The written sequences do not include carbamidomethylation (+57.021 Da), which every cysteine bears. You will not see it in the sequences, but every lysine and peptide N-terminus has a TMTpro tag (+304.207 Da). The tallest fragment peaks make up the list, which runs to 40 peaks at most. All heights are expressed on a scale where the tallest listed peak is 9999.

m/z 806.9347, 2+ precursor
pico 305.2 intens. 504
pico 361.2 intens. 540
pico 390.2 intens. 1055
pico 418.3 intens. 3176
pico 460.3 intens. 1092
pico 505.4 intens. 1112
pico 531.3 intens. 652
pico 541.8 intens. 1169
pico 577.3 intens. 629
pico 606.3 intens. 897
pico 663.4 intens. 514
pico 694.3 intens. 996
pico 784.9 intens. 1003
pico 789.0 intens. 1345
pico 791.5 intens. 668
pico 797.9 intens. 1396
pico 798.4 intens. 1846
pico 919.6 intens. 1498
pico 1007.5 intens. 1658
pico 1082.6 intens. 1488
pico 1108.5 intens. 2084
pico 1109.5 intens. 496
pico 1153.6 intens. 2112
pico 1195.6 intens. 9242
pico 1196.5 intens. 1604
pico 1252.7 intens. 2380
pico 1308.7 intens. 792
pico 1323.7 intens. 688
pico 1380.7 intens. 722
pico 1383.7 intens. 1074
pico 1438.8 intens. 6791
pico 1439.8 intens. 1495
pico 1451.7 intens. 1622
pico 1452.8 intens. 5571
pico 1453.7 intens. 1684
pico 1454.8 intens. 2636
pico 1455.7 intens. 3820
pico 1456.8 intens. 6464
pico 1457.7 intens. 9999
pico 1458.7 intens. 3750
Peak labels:
* 361.2 = y3
* 390.2 = a1
* 418.3 = b1
* 460.3 = y4
* 505.4 = b2
* 531.3 = y5
* 606.3 = b3
* 663.4 = b4
* 694.3 = y6
* 791.5 = b5
* 797.9 = p-18^2
* 919.6 = b6
* 1007.5 = y9
* 1082.6 = b7
* 1108.5 = y10
* 1109.5 = y10 isotope
* 1153.6 = b8
* 1195.6 = y11
* 1196.5 = y11 isotope
* 1252.7 = b9
* 1323.7 = b10
* 1438.8 = b11
* 1439.8 = b11 isotope
Proposed peptide: LSTGQQYAVADR
Posterior probability: 0.99
PTMs: only the fixed ones | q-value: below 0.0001 | Source protein: N-acetylmuramoyl-L-alanine amidase (KY5_7686c, A0A291QMJ0) | Taxon: Streptomyces formicae | Neutral mass: 1611.855 Da | Residues the ladder does not order: none

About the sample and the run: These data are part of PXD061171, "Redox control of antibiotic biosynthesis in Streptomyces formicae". Taxonomy: Streptomyces formicae. Sample details: material: whole-cell biomass; medium: SFM agar; time: 5 days growth. enzyme=trypsin. The instrument was Orbitrap Eclipse, and the fragmentation method was CID. Fragments were measured at unit resolution, so match them within 0.5 m/z.